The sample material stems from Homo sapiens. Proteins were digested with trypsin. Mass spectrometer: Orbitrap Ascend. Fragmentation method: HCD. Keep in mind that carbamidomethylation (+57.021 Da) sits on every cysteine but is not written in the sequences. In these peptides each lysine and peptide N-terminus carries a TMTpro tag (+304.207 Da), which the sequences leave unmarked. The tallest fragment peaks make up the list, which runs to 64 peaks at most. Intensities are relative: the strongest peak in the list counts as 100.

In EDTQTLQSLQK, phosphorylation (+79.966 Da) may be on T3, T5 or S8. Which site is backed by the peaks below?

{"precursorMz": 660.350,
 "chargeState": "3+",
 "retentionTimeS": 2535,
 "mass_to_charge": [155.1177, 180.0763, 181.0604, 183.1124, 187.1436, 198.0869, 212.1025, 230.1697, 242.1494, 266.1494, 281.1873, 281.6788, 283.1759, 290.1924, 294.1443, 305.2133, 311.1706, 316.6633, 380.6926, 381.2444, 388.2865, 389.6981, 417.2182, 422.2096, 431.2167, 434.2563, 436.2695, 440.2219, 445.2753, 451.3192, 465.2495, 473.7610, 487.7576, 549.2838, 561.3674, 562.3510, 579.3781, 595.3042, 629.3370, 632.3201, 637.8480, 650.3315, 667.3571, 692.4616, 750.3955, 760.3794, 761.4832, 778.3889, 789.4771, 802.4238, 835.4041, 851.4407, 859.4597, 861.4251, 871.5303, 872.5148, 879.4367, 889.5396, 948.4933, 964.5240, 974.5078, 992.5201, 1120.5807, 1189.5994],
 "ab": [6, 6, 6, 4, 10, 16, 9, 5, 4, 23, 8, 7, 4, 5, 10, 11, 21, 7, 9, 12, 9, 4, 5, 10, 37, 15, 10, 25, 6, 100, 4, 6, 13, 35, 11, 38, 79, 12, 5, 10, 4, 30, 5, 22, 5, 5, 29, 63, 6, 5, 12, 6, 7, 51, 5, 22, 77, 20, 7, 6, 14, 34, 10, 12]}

There is a fit between b5 at 879.4367, b6 at 992.5201 and b7 at 1120.5807 and S8, and none between b5 at 879.4367, b6 at 992.5201 and b7 at 1120.5807 and T5. The assignment to S8 agrees with b4 at 778.3889, b5 at 879.4367 and b6 at 992.5201, while the assignment to T3 does not. It sits on S8: EDTQTLQS[+79.9663]LQK.

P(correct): 99%
Peak identities: internal LQ (242.1494), y2-NH3++ (281.6788), y2++ (290.1924), cleaved tag (305.2133), y4-H3PO4++ (381.2444), b1 (434.2563), y5-H3PO4++ (445.2753), y1 (451.3192), b2 (549.2838), y2-H2O (561.3674), y2-NH3 (562.3510), y2 (579.3781), b3-H2O (632.3201), b3 (650.3315), y3 (692.4616), a4 (750.3955), b4-H2O (760.3794), y4-H3PO4 (761.4832), b4 (778.3889), a5 (851.4407), y4 (859.4597), b5-H2O (861.4251), b5 (879.4367), y5-H3PO4 (889.5396), a6 (964.5240), b6-H2O (974.5078), b6 (992.5201), b7 (1120.5807), b8-H3PO4 (1189.5994)